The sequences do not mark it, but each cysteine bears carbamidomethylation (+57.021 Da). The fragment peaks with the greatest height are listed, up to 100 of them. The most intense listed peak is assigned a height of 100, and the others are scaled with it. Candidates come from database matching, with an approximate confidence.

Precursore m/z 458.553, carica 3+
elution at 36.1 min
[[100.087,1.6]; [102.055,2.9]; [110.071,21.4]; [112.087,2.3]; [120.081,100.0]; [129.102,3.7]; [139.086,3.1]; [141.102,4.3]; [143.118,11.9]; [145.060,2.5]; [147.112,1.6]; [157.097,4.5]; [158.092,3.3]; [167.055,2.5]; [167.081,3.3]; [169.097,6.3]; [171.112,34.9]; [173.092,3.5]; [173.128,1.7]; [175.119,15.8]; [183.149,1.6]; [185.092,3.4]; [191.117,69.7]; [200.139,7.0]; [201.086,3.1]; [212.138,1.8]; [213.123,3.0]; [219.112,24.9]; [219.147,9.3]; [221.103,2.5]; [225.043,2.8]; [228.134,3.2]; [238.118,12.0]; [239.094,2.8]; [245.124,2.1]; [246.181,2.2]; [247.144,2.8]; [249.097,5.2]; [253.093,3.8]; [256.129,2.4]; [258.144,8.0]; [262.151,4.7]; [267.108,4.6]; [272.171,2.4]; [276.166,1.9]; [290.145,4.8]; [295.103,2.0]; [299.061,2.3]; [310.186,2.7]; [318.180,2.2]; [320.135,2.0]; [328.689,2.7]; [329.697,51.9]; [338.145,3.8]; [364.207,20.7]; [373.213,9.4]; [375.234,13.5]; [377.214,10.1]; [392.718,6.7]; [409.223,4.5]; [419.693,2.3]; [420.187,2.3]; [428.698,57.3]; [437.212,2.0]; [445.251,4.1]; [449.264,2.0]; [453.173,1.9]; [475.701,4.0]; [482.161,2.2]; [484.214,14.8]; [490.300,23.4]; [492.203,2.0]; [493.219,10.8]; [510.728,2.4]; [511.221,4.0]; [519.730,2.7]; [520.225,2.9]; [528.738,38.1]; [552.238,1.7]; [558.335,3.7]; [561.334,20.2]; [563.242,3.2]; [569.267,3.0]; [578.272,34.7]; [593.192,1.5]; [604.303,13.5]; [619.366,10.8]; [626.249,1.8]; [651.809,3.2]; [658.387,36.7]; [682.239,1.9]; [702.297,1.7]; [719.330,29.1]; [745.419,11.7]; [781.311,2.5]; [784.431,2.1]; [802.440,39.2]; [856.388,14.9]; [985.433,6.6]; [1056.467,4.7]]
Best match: AFVAEHDNDLSR (prob. 99%)
Modifications: none; Share of listed intensity explained: 61%; Bonds covered: 10 of 11; Precursor neutral mass: 1372.637 Da; Residues the ladder does not order: N8-D9
Labelled peaks: 175.119 [y1], 262.151 [y2], 375.234 [y3], 604.303 [y5], 719.330 [y6], 856.388 [y7], 428.698 [y7 2+], 985.433 [y8], 493.219 [y8 2+], 1056.467 [y9], 528.738 [y9 2+], 578.272 [y10 2+], 651.809 [y11 2+], 219.112 [b2], 318.180 [b3], 158.092 [y1-NH3], 245.124 [y2-NH3], 702.297 [y6-NH3], 419.693 [y7-H2O 2+], 420.187 [y7-NH3 2+], 484.214 [y8-H2O 2+], 519.730 [y9-H2O 2+], 520.225 [y9-NH3 2+], 569.267 [y10-H2O 2+], 191.117 [a2], 143.118 [int VA-CO], 171.112 [int VA], 173.092 [int AE-CO], 201.086 [int AE], 219.147 [int FV-CO], 247.144 [int FV], 249.097 [int EH-H2O], 253.093 [int HD], 267.108 [int EH], 320.135 [int AEH-H2O], 338.145 [int AEH], 437.212 [int VAEH], 453.173 [int AEHD], 482.161 [int HDND], 102.055 [imm(E)], 110.071 [imm(H)], 112.087 [imm(R-NH3)], 120.081 [imm(F)]

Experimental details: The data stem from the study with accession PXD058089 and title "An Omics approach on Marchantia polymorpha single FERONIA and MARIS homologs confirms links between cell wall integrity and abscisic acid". Sample origin: Marchantia polymorpha. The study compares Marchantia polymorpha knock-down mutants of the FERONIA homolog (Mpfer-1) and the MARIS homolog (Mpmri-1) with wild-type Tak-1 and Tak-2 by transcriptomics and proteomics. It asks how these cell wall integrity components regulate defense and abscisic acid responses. Experimental condition: run type: fraction series; material: thallus with rhizoids; pooled conditions: Tak-1, Tak-2, Mpfer-1, Mpmri-1; extract: strong cation exchange fractionation; fraction: SCX fraction 8. The sample was digested using trypsin. The fragmentation method was HCD, and the measurements were made on Q Exactive Plus.